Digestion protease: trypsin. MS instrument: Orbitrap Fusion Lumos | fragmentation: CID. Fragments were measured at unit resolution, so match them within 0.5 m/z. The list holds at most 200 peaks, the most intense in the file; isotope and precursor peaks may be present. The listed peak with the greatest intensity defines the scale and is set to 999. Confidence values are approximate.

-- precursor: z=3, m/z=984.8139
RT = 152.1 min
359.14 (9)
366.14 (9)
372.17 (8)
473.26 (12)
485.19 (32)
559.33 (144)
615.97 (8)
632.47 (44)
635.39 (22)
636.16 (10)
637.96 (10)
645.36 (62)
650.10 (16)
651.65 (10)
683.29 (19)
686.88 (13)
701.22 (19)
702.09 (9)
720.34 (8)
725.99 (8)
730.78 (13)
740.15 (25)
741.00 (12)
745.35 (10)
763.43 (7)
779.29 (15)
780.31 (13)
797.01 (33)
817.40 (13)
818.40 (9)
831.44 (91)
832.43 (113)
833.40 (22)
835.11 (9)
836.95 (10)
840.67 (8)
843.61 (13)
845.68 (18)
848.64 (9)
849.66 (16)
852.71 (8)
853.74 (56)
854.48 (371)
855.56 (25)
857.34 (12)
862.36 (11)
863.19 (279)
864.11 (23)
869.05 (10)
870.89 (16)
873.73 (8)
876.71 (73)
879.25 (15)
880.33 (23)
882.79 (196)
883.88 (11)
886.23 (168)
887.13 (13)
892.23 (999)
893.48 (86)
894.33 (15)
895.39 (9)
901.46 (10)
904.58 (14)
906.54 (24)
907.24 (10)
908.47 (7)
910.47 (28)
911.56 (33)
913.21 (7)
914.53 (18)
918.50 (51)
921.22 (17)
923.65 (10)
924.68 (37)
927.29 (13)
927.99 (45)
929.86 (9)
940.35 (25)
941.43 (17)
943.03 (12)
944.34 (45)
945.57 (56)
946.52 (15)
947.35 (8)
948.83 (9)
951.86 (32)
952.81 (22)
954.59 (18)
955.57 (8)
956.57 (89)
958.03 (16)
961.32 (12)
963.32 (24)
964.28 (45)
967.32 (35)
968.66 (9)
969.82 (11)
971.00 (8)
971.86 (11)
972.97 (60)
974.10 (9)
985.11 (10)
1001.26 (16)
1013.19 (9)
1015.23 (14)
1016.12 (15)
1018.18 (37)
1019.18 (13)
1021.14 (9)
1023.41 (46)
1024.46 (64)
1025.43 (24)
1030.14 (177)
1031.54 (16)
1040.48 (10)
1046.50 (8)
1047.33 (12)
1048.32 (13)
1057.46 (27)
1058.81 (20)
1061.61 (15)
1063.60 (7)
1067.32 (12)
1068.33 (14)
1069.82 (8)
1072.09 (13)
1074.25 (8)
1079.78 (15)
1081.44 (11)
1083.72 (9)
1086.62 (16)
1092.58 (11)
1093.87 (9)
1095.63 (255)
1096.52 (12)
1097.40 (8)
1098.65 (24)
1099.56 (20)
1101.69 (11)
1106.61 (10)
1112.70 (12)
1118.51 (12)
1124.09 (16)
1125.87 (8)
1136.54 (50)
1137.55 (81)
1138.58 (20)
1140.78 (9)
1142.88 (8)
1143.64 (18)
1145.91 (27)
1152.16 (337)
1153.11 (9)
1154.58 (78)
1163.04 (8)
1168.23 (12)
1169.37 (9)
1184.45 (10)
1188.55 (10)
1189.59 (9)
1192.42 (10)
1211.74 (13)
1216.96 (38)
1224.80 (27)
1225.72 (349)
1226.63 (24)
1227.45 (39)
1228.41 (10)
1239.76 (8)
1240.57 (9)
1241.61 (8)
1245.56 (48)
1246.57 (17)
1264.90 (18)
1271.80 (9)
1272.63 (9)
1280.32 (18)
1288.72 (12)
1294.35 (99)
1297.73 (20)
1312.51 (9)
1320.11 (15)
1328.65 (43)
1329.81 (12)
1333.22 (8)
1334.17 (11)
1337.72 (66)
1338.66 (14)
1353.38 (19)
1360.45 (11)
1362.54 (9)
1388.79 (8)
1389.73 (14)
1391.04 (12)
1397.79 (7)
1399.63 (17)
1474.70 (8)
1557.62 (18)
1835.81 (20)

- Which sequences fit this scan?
  (+229.16)-EGNDK(+229.16)DFTLNDFGFMIFHSPY
Reliability: 99%
Not ruled out: nothing close

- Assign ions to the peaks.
  485.19 (y4-H2O), 559.33 (b6 2+), 645.36 (b4), 797.01 (b10 2+), 854.48 (b11 2+), 863.19 (b18 3+), 886.23 (b19-H2O 3+), 892.23 (b19 3+), 918.50 (y15 2+), 927.99 (b12 2+), 956.57 (b13 2+), 1023.41 (y8-H2O), 1030.14 (b14 2+), 1095.63 (b15 2+), 1098.65 (y9), 1152.16 (b16 2+), 1154.58 (y17 2+), 1225.72 (b17 2+), 1245.56 (y10), 1246.57 (y10 M+1), 1294.35 (b18 2+), 1297.73 (y20 2+), 1328.65 (b19-H2O 2+)

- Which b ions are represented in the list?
  b4, b6, b10, b11, b12, b13, b14, b15, b16, b17, b18 and b19.

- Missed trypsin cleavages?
  Yes, 1; the enzyme did not cut after K5.

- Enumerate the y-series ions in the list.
  y9, y10, y15, y17 and y20.